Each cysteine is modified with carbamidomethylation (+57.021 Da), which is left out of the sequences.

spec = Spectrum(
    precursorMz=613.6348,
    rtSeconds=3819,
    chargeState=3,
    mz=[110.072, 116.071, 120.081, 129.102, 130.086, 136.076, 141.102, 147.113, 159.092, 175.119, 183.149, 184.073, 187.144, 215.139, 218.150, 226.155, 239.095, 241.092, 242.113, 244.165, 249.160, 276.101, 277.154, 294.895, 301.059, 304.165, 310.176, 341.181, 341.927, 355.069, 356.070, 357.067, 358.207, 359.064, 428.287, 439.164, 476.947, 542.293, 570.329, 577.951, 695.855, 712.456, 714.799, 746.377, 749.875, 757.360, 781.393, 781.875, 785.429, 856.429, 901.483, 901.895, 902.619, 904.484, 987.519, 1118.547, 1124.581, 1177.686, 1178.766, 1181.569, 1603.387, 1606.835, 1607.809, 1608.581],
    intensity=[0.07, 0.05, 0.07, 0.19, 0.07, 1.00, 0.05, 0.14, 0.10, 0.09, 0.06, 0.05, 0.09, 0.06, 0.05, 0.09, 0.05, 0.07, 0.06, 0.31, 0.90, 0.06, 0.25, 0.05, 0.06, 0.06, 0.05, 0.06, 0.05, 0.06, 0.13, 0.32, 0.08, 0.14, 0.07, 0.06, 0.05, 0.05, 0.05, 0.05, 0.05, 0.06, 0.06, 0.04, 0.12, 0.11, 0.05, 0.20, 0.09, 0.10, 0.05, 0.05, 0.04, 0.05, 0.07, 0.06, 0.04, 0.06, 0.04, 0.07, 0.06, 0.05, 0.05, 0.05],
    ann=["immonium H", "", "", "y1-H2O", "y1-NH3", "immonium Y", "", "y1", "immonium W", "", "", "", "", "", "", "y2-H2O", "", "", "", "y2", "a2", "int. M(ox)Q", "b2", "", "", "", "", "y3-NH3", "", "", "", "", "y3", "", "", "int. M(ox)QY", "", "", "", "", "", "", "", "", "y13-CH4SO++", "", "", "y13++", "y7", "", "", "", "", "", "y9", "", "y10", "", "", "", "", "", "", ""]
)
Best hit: YIM(ox)QYHTTGLAWNPK
ID confidence: confident, 99%
Modified residues: oxidation on M3; Matched intensity: 56%; Bonds covered: 7 of 14; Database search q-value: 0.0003; Source protein: Adenylyl cyclase-associated protein (A0A0F7ST07); Location: 232-246; Species: Phaffia rhodozyma

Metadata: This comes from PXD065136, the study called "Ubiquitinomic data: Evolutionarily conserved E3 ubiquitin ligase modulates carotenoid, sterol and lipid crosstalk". The sample under study is from Phaffia rhodozyma. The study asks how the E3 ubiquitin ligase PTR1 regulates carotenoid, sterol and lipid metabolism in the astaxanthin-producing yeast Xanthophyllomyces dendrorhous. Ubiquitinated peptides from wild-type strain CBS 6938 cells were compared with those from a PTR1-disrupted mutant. The sample: strain: CBS 6938; material: cells; time: 12 h culture; extract: K-ε-GG ubiquitin remnant peptide enrichment. Digestion protease: trypsin. Instrument used: Q Exactive HF-X. Fragmentation used: HCD.